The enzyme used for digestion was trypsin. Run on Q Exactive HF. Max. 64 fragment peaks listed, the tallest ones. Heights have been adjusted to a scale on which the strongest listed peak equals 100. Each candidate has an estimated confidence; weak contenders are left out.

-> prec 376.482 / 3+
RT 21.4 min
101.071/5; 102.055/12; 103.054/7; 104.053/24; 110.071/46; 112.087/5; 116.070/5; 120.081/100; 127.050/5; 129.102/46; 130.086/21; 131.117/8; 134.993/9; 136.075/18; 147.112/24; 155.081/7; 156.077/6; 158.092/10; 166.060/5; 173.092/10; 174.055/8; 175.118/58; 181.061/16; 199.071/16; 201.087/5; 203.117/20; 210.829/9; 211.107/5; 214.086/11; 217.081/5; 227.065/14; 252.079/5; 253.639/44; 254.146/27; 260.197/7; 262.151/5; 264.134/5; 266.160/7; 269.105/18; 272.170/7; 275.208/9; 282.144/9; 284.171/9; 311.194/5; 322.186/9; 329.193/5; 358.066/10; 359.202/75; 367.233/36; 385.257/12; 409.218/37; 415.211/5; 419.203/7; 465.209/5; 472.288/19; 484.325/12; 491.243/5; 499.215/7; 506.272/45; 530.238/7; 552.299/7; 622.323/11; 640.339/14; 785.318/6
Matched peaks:
- 147.112: y(1) +K
- 284.171: y(2) +H
- 415.211: y(3) +M
- 530.238: y(4) +D
- 129.102: y(1)-H2O
- 130.086: y(1)-NH3
- 266.160: y(2)-H2O
- 104.053: immonium M
- 110.071: immonium H
- 120.081: immonium F
Call: FMGDM[Oxidation]DMHK
Estimated confidence: 0.75
Alternative assignments: FM[Oxidation]GDMDMHK - 0.20